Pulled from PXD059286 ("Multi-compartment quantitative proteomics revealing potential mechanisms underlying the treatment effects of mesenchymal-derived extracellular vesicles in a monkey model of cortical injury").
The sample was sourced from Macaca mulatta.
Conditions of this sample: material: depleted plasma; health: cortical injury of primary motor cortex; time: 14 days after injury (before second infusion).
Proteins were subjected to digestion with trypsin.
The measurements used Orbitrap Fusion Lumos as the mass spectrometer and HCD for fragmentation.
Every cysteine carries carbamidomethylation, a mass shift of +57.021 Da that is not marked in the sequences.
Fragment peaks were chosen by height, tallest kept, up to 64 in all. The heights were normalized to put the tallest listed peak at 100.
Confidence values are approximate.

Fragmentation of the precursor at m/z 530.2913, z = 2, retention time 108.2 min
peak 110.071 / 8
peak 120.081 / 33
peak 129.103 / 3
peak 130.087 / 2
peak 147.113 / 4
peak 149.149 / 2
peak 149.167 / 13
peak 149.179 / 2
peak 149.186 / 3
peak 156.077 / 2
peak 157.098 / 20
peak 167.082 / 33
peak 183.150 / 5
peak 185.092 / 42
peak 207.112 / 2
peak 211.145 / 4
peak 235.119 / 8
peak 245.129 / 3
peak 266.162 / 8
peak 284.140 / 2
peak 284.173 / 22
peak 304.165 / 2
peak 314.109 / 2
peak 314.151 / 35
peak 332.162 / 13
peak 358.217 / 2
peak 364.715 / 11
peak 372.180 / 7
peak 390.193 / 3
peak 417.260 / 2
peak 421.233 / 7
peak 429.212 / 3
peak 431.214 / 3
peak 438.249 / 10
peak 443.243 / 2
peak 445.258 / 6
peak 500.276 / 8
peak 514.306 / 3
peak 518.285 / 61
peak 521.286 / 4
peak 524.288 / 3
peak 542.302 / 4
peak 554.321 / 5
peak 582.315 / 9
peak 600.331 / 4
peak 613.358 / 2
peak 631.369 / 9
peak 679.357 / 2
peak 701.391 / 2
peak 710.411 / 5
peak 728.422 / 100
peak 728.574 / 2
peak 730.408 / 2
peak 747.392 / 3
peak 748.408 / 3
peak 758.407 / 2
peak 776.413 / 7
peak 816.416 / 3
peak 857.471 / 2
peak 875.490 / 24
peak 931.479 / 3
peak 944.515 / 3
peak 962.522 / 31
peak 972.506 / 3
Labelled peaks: {"y1": 147.113, "y2": 284.173, "y3": 421.233, "y4": 518.285, "y5": 631.369, "y6": 728.422, "y6++": 364.715, "y7": 875.490, "y7++": 438.249, "y8": 962.522, "b2": 185.092, "b3": 332.162, "b4": 429.212, "b5": 542.302, "b7": 776.413, "y1-H2O": 129.103, "y1-NH3": 130.087, "y2-H2O": 266.162, "y4-H2O": 500.276, "y8-H2O": 944.515, "b2-H2O": 167.082, "b3-H2O": 314.151, "b5-H2O": 524.288, "b7-H2O": 758.407, "a2": 157.098, "a3": 304.165, "a5": 514.306, "parent-H2O++": 521.286, "int. PL-CO": 183.150, "int. PL": 211.145, "int. PH": 235.119, "int. FP": 245.129, "int. FPL": 358.217, "int. PHH": 372.180, "int. PLPH": 445.258, "int. PLPHH": 582.315, "H immonium": 110.071, "F immonium": 120.081}
Interpretation: PSFPLPHHK [near certain]
Modified residues: none | Mass error: +1.8 ppm | Share of listed intensity explained: 88% | Backbone bonds with an ion: 8 of 8 | Observed mass: 1058.568 Da | Order taken from the database: none